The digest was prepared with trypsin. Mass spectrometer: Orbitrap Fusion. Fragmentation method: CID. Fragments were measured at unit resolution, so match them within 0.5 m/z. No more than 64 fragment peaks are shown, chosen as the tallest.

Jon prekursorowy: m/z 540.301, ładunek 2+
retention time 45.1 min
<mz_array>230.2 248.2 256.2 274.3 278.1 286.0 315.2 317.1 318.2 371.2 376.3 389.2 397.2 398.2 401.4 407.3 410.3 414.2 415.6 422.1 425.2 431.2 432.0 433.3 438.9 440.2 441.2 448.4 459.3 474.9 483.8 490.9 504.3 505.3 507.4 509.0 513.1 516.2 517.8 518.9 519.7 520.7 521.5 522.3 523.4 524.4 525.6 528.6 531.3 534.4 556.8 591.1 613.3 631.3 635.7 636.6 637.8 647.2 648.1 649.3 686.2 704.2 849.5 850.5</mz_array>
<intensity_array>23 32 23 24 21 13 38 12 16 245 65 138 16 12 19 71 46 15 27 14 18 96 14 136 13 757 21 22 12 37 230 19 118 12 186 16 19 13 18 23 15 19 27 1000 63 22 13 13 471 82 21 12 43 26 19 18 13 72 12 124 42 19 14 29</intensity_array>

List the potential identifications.
[+42.0106]-AFK[+42.0106]DTGK[+229.1629] - near certain

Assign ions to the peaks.
y1 at 376.3; y5^2+ at 410.3; b3 at 431.2; b3 iso1 at 432.0; y2 at 433.3; y6^2+ at 483.8; precursor-H2O^2+ at 531.3; y3 at 534.4; y4-H2O at 631.3; b5 at 647.2; b5 iso1 at 648.1; y4 at 649.3; b6-H2O at 686.2